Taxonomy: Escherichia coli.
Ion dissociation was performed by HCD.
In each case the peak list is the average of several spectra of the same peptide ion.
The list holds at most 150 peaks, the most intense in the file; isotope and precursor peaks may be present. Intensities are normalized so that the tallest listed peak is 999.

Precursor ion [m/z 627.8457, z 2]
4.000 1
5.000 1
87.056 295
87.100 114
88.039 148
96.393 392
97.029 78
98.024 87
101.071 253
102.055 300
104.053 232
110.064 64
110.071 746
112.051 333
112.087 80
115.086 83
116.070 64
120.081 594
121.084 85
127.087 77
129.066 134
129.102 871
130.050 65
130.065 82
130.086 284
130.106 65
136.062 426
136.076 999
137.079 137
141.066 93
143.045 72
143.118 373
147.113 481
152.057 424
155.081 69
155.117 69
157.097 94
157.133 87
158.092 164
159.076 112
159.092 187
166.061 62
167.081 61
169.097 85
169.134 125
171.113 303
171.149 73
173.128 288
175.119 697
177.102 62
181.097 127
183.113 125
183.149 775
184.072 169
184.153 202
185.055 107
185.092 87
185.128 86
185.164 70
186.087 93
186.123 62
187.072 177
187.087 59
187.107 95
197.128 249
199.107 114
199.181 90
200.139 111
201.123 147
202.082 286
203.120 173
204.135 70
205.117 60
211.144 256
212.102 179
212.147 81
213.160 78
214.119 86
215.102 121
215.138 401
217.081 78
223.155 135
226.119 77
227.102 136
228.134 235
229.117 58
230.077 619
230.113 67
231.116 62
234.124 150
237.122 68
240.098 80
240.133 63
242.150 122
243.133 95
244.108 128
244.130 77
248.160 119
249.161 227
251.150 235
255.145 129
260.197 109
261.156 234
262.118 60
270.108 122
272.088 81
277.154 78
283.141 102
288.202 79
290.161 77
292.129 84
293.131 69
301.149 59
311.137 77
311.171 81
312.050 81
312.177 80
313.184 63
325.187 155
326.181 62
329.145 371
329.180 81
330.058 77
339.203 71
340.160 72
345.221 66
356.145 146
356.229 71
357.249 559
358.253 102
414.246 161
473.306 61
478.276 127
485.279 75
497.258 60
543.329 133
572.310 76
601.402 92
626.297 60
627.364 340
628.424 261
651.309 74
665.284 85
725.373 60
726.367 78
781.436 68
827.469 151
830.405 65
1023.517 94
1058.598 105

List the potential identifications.
NDVVANVWPLK
Posterior probability: 99%

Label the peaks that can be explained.
y1 147.113
y2 260.197
y3 357.249
y4 543.329
y7++ 414.246
b2 230.077
b3 329.145
y1-H2O 129.102
y1-NH3 130.086
b3-H2O 311.137
a1 87.056
a2 202.082
a3 301.149
imm(D) 88.039
imm(W) 159.092
y3 M+1 358.253

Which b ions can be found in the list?
b2 and b3.

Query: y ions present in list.
y1, y2, y3, y4 and y7.

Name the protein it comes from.
Uncharacterized ABC transporter permease YbbP (ybbP, P77504), residues 370 to 380.